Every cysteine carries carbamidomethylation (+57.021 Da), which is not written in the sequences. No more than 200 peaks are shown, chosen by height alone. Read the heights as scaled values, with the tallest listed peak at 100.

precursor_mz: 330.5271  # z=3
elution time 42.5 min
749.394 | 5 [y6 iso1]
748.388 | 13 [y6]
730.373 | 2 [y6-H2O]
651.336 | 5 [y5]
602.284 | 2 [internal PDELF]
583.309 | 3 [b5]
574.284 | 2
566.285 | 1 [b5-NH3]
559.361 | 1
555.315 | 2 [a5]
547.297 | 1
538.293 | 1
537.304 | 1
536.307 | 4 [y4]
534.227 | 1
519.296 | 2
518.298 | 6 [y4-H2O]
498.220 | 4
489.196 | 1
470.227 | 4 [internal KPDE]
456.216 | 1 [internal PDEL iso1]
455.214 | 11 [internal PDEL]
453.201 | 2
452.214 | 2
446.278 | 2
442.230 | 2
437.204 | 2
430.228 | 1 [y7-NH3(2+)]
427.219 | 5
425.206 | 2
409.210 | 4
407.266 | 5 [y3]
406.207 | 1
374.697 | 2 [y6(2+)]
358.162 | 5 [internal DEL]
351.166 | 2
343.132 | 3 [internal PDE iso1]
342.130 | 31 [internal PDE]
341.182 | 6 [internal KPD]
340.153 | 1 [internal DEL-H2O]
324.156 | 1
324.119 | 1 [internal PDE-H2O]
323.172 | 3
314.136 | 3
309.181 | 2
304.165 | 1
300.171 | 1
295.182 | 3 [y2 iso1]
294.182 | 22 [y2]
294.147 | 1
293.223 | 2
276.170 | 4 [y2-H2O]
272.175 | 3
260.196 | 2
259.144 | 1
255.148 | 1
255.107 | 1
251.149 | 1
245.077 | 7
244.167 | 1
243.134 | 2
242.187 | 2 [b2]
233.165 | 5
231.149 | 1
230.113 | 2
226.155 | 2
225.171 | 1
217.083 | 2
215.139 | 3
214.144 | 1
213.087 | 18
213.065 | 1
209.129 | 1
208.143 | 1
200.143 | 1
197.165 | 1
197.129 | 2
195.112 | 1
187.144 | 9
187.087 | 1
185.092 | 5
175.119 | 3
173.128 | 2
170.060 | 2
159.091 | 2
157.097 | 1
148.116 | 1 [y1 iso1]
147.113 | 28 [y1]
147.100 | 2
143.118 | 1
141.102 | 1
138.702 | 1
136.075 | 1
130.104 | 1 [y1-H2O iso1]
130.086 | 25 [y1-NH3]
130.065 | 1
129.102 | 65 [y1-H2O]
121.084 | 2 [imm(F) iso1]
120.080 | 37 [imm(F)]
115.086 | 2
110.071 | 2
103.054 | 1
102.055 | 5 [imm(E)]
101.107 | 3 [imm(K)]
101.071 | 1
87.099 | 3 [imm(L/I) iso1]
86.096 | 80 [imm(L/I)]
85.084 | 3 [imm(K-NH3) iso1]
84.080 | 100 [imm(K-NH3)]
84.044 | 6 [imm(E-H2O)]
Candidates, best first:
* IKPDELFK 99%
Modified residues: none
Chemical formula: C47H76N10O13
Calculated monoisotopic mass: 988.5593 Da
Explained intensity: 76%
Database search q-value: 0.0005
Source protein: Formin FRM1 (FRM1, S8F5G6)
Residues: 4953-4960
Protein's organism: Toxoplasma gondii
Order not fixed by the main ion series: I1-K2

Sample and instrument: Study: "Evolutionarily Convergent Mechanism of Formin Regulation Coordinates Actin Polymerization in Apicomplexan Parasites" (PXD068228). Sample from Toxoplasma gondii ME49. Recorded for this sample: strain: ME49; extract: in-gel tryptic digest. Proteins were proteolysed with trypsin. Instrument used: Orbitrap Eclipse.